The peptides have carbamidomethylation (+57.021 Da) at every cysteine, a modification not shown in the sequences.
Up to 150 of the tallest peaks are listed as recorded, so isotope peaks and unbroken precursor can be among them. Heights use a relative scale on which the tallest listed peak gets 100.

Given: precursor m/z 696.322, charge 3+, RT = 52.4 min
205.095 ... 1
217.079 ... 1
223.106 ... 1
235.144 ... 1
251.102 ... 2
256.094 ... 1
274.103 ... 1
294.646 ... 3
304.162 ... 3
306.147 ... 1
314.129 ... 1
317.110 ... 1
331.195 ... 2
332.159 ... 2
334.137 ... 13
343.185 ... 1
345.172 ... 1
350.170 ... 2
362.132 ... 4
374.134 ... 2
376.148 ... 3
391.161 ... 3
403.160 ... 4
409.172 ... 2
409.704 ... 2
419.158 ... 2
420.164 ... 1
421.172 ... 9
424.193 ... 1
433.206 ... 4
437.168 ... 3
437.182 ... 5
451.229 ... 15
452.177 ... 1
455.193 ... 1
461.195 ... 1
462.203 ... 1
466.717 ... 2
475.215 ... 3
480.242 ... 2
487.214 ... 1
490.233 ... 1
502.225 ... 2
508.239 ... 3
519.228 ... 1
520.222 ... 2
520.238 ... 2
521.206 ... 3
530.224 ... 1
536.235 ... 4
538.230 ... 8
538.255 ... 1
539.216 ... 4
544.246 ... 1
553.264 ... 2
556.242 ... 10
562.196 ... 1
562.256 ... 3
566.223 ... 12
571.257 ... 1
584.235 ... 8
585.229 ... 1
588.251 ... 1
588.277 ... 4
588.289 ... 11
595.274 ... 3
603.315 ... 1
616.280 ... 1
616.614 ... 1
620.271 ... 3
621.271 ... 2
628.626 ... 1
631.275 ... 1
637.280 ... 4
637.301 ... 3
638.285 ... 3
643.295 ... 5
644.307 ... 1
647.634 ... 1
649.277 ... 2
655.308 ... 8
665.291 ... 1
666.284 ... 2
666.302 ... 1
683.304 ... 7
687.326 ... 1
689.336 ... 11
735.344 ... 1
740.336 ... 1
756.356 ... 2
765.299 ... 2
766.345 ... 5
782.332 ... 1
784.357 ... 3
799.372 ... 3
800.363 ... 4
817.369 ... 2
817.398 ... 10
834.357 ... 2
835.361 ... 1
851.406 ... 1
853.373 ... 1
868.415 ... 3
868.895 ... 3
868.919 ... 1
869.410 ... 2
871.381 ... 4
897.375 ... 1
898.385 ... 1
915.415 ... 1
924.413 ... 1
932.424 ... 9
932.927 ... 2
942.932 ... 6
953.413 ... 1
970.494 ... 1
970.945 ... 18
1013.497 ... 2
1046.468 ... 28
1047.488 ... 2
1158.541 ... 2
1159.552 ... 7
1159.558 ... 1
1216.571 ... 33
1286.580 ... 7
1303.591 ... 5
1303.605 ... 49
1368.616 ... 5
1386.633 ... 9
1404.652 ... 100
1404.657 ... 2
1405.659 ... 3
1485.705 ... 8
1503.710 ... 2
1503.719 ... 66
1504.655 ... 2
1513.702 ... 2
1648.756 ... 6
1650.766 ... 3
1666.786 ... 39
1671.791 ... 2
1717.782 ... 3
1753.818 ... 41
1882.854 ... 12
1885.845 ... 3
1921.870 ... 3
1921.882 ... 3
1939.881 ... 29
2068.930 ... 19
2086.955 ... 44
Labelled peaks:
mz,ion
205.095,b2
223.106,int(SY-CO)
251.102,int(SY)
256.094,int(GES-H2O)
274.103,int(GES)
294.646,y4++
304.162,y2
306.147,a3
332.159,int(SYV-H2O)
334.137,b3
345.172,y5++
350.170,int(SYV)
403.160,b4-H2O
421.172,b4
437.168,int(GESY)
451.229,y3
466.717,y7++
556.242,a5
566.223,b5-H2O
571.257,y4-NH3
584.235,b5
588.289,y4
643.295,y11-H2O++
655.308,a6
665.291,b6-H2O
683.304,b6
689.336,y5
756.356,a7
766.345,b7-H2O
784.357,b7
800.363,y6-NH3
817.398,y6
853.373,b8-H2O
868.895,y15-NH3++
871.381,b8
932.424,y7
1046.468,y8
1159.552,y9
1216.571,y10
1286.580,y11-NH3
1303.605,y11
1386.633,y12-H2O
1404.652,y12
1405.659,y12 M+1
1485.705,y13-H2O
1503.719,y13
1648.756,y14-H2O
1666.786,y14
1753.818,y15
1882.854,y16
1921.870,y17-H2O
1939.881,y17
2086.955,p
Potential peptides: {"FGESYVTSGINDQTHFER": "99%"}
Matched intensity: 74%
Protein match: Putative porin (SAMN05444388_11364, A0A1M5UA42)
Species: Flavobacterium johnsoniae
Precursor neutral mass: 2085.944 Da
Residues whose order the peaks leave open: E17-R18

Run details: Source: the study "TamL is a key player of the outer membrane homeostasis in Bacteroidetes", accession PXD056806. The sample originates from Flavobacterium johnsoniae. Outer membrane or OMV proteins digested by FASP with trypsin; nanoLC (C18 Aurora 25 cm, 60 min gradient) on timsTOF Pro with DDA-PASEF. Recorded for this sample: medium: CYE medium. Cleaved with trypsin. Note that the instrument was timsTOF Pro.